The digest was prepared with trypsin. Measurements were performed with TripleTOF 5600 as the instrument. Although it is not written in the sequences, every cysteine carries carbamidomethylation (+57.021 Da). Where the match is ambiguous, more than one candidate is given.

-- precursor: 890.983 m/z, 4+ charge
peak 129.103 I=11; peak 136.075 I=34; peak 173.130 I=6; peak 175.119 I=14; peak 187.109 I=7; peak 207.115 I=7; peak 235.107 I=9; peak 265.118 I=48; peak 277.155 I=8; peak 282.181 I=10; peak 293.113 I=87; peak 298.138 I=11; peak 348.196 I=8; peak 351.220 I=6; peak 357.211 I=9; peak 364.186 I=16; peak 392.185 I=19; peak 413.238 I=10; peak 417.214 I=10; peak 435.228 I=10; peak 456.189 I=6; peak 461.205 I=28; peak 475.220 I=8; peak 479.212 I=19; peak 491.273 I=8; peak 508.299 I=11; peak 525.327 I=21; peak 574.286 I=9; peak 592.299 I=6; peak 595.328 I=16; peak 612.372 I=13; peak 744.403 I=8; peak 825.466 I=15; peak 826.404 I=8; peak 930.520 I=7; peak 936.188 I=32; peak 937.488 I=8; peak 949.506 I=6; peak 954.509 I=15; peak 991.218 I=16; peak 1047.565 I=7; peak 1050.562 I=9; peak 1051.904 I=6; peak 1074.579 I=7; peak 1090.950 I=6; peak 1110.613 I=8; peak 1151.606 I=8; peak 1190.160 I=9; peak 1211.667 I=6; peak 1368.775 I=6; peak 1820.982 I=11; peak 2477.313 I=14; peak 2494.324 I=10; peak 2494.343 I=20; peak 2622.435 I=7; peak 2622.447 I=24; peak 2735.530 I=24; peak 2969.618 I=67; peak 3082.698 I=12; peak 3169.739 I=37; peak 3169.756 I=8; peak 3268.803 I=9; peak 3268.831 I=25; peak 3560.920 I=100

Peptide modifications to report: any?
No modifications to list.

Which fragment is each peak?
- 175.119: y1+ +R
- 525.327: y4+ +PPR
- 825.466: y7+ +NVS
- 413.238: y7++
- 954.509: y8+ +E
- 1820.982: y17+
- 1190.160: y22++
- 2494.343: y23+ +D
- 2622.435: y24+ +K
- 2735.530: y25+ +L
- 936.188: y26+++ +A
- 2969.618: y27+ +Y
- 3082.698: y28+ +I
- 3169.739: y29+ +S
- 3268.803: y30+ +V
- 293.113: b2+ +YE
- 392.185: b3+ +V
- 479.212: b4+ +S
- 592.299: b5+ +I
- 826.404: b7+ +YA
- 2494.324: b23+
- 508.299: y4-NH3+
- 595.328: y5-NH3+
- 937.488: y8-NH3+
- 1151.606: y10-NH3+
- 1074.579: y20-NH3++
- 461.205: b4-H2O+
- 574.286: b5-H2O+
- 1050.562: b9-NH3+
- 2477.313: b23-NH3+
- 265.118: a2+
- 364.186: a3+
- 3560.920: precursor+
- 187.109: internal VS
- 207.115: internal YA-CO
- 235.107: internal YA
- 277.155: internal IY
- 357.211: internal LKD
- 136.075: immonium Y

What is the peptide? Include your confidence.
YEVSIYALKDTLTSRPAQGVVTTLENVSPPRR
Assignment confidence: 99%

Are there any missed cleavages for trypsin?
Missed after K9 and R31; count 2.

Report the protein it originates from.
Fibronectin (FN1, A0A8D1VDG8), residues 1880 to 1911; the same sequence is also encoded elsewhere (other genes: 11).